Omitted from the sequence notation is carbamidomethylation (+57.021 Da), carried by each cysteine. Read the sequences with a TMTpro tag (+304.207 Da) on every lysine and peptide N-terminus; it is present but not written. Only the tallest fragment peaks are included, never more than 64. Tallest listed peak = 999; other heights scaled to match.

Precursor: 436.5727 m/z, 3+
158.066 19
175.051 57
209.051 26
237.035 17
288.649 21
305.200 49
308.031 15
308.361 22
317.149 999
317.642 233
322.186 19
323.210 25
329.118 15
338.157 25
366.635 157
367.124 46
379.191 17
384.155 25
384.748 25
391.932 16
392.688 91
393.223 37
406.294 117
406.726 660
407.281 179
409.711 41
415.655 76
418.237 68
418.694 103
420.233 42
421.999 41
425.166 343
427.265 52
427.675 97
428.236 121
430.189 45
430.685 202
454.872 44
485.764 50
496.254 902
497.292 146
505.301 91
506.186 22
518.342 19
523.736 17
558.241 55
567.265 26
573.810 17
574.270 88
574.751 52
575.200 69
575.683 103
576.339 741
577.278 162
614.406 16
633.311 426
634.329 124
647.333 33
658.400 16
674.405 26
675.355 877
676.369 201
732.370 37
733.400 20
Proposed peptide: EAAVHASYR - 95%
Formula: C51[13C]7H91N15[15N]2O17; Monoisotopic mass: 1306.6954 Da; Explained intensity: 46%; Backbone bonds with an ion: 5 of 8; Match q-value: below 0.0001; Order taken from the database: E1-A2, A6-S7, Y8-R9
Peak labels: 496.25 is y(4), 633.31 is y(5), 317.15 is y(5)^2+, 732.37 is y(6), 505.30 is b(2), 576.34 is b(3), 406.73 is b(5)^2+, 485.76 is b(7)^2+

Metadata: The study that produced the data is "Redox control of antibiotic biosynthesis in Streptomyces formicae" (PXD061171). Species of origin: Streptomyces formicae. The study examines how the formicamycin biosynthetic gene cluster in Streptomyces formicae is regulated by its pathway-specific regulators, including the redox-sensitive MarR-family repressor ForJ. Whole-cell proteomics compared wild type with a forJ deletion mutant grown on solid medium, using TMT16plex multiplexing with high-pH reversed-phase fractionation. Experimental condition: material: whole-cell biomass; medium: SFM agar; time: 5 days growth. Enzyme used for proteolysis: trypsin. Fragment spectra were generated by CID and measured on Orbitrap Eclipse.